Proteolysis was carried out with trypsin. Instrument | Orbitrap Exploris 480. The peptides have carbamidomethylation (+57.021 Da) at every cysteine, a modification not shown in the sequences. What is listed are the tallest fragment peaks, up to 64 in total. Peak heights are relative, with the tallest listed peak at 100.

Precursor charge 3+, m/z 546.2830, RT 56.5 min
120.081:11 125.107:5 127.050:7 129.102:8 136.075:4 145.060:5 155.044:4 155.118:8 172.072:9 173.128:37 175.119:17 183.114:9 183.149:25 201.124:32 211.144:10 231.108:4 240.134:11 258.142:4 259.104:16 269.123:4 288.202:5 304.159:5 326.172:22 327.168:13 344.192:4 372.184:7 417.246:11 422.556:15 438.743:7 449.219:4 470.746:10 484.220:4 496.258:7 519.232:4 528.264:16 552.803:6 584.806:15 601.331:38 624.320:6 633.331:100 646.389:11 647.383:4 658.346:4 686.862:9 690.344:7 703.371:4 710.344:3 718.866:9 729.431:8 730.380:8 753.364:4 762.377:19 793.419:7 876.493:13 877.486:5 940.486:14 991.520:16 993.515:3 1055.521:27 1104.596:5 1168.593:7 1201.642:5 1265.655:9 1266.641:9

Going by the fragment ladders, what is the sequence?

The precursor ion (m/z 546.2830, charge 3+) has a neutral mass of 1635.827 Da.

y ions: C-terminus first, starting mass water plus a proton (19.018):
y1 175.119: +156.101 = R
y2 304.159: +129.040 = E
y3 417.246: +113.087 = L/I
y5 646.389: +229.143 = a gap (could be K + T, in either order)
y6 793.419: +147.030 = M(+15.99)
y7 940.486: +147.067 = F
y8 1055.521: +115.035 = D
y9 1168.593: +113.072 = L/I
y10 1265.655: +97.062 = P
Subtracting the last y ion from MH+: 371.18 = an open gap

Stepping through the b ions from the N-terminus, beginning from a proton (1.007):
b2 201.124: +200.117 = a gap (could be L/I + S, or T + V, in either order)
b3 258.142: +57.018 = G
b4 372.184: +114.042 = N

Result: [gap 200.117]GNPLDFM(+15.99)[gap 229.143]LER, incomplete where a mass is shown. Read L as L or I.

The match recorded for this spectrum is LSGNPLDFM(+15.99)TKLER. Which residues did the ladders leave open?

The gap of 200.117 is LS, calculated 200.116.
The gap of 229.143 is TK, calculated 229.143.
Whole peptide: calculated 1635.829 Da, measured 1635.827.

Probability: 99%
Identified fragments:
| m/z | ion |
|---|---|
| 175.119 | y1 |
| 304.159 | y2 |
| 417.246 | y3 |
| 646.389 | y5 |
| 793.419 | y6 |
| 940.486 | y7 |
| 470.746 | y7^2+ |
| 1055.521 | y8 |
| 528.264 | y8^2+ |
| 1168.593 | y9 |
| 584.806 | y9^2+ |
| 1265.655 | y10 |
| 633.331 | y10^2+ |
| 690.344 | y11^2+ |
| 718.866 | y12^2+ |
| 762.377 | y13^2+ |
| 201.124 | b2 |
| 258.142 | b3 |
| 372.184 | b4 |
| 876.493 | y7-CH4SO |
| 991.520 | y8-CH4SO |
| 1104.596 | y9-CH4SO |
| 552.803 | y9-CH4SO^2+ |
| 601.331 | y10-CH4SO^2+ |
| 624.320 | y10-H2O^2+ |
| 686.862 | y12-CH4SO^2+ |
| 710.344 | y12-NH3^2+ |
| 730.380 | y13-CH4SO^2+ |
| 753.364 | y13-H2O^2+ |
| 183.114 | b2-H2O |
| 240.134 | b3-H2O |
| 658.346 | b12-H2O^2+ |
| 173.128 | a2 |
| 344.192 | a4 |
| 127.050 | SG-H2O internal |
| 145.060 | SG internal |
| 172.072 | GN internal |
| 183.149 | PL-CO internal |
| 211.144 | PL internal |
| 259.104 | SGN internal |
| 269.123 | GNP internal |
| 326.172 | PLD internal |
| 120.081 | imm. F |